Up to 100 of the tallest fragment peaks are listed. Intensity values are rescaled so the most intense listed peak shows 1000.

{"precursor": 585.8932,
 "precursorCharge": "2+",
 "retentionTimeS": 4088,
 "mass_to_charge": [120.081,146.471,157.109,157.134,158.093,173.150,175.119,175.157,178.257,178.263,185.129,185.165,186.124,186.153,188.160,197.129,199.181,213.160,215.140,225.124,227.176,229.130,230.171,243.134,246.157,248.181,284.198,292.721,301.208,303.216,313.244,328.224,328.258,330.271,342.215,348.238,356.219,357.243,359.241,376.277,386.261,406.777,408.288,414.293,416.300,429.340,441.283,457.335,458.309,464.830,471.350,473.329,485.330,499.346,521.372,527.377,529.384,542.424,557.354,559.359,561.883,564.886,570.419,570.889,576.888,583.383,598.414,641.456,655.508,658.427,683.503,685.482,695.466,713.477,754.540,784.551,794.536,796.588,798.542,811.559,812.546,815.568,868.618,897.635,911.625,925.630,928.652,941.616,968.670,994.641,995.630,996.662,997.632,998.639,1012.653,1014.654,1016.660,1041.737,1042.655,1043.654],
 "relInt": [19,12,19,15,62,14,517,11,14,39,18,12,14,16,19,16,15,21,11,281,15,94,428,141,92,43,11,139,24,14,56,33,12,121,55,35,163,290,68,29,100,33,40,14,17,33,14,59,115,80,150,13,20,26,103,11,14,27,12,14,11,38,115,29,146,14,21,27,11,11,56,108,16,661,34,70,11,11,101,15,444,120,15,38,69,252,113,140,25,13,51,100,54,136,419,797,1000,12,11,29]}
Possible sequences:
1. [Acetyl]-SILK[TMT6plex]VLAR [near certain, 99%]
Modifications: acetylation on the N-terminus and a TMT 6/10/11-plex tag on K4; Chemical formula: C51[13C]4H100N13[15N]O13; Calculated mass: 1169.7699 Da; Error: +1.7 ppm; Share of listed intensity explained: 60%; Bond coverage: 7 of 7; Measured neutral mass: 1169.772 Da
Peak annotations:
- 157.11: y1-H2O
- 157.13: int. LA-CO
- 158.09: y1-NH3
- 175.12: y1
- 185.13: int. LA
- 185.17: int. VL-CO
- 199.18: int. IL-CO
- 213.16: int. VL
- 215.14: a2
- 225.12: b2-H2O
- 227.18: int. IL
- 229.13: y2-NH3
- 230.17: cleaved tag
- 243.13: b2
- 246.16: y2
- 284.20: int. VLA
- 328.22: a3
- 342.22: y3-NH3
- 348.24: b4-H2O²⁺
- 356.22: b3
- 357.24: b4²⁺
- 359.24: y3
- 406.78: b5²⁺
- 408.29: y5²⁺
- 429.34: int. K[TMT6plex]V-CO
- 441.28: y4-NH3
- 457.34: int. K[TMT6plex]V
- 458.31: y4
- 464.83: y6²⁺
- 471.35: int. LK[TMT6plex]
- 521.37: y7²⁺
- 570.42: int. LK[TMT6plex]V
- 576.89: parent-H2O²⁺
- 641.46: int. K[TMT6plex]VLA
- 683.50: int. ILK[TMT6plex]V
- 685.48: a4
- 695.47: b4-H2O
- 713.48: b4
- 784.55: a5
- 794.54: b5-H2O
- 798.54: y5-NH3
- 812.55: b5
- 815.57: y5
- 897.64: a6
- 911.63: y6-NH3
- 925.63: b6
- 928.65: y6
- 968.67: a7
- 996.66: b7
- 1041.74: y7

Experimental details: Species: Cricetulus griseus. Recorded for this sample: tmt channels: CHO-K1-IgG cells, CHL-YN-IgG cells, lung tissue (triplicates); fraction: 24. Digested with trypsin. The mass spectrometer used was Orbitrap Fusion Lumos, with HCD as the fragmentation method.